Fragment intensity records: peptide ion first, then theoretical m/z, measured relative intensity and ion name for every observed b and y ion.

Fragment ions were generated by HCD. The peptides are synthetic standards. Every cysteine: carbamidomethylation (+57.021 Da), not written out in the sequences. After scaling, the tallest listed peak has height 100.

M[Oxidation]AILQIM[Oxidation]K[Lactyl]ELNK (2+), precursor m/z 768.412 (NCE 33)
147.1128	100	y1+
219.0798	57	b2+
261.1557	14	y2+
332.1638	85	b3+
374.2398	9	y3+
445.2479	13	b4+
503.2824	8	y4+
573.3065	13	b5+
686.3906	12	b6+
695.3594	8	b11++
703.3985	15	y5+
850.4339	22	y6+
963.5179	32	y7+
1091.5765	25	y8+
1204.6606	43	y9+

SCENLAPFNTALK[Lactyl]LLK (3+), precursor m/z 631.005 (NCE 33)
147.1128	75	y1+
187.1441	23	y3++
260.1969	35	y2+
373.2809	41	y3+
573.3970	53	y4+
608.8687	22	y10++
686.4811	93	y5+
757.5182	91	y6+
858.5659	73	y7+
872.9506	18	b15++
972.6088	100	y8+
1119.6772	58	y9+
1216.7300	75	y10+

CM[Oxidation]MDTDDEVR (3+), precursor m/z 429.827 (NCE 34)
175.1190	100	y1+
274.1874	4	y2+
403.2299	3	y3+
518.2569	3	y4+
633.2839	11	y5+

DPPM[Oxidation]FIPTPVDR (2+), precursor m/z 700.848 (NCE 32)
175.1190	41	y1+
213.0870	11	b2+
290.1459	2	y2+
342.6874	1	y6++
399.2294	7	y7++
457.1751	7	b4+
486.2671	12	y4+
587.3148	5	y5+
594.8077	11	y10++
604.2436	14	b5+
643.3341	25	y11++
684.3675	100	y6+
717.3276	9	b6+
797.4516	11	y7+
944.5200	15	y8+
1091.5554	3	y9+
1188.6082	13	y10+

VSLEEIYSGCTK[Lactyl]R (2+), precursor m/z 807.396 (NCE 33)
175.1190	100	y1+
187.1077	27	b2+
300.1918	15	b3+
375.2350	13	y2+
429.2344	22	b4+
476.2827	11	y3+
528.7607	11	y8++
558.2770	27	b5+
693.3348	22	y5+

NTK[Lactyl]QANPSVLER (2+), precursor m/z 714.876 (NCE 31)
175.1190	65	y1+
216.0979	15	b2+
304.1616	12	y2+
350.7030	1	y6++
365.1799	1	b6++
416.2140	44	b3+
417.2456	30	y3+
457.2223	1	b8++
516.3140	2	y4+
544.2725	14	b4+
563.2986	1	b10++
603.3461	8	y5+
607.3304	10	y10++
615.3097	12	b5+
657.8542	2	y11++
700.3988	100	y6+
729.3526	5	b6+
814.4418	56	y7+
885.4789	98	y8+
1013.5374	93	y9+
1213.6536	31	y10+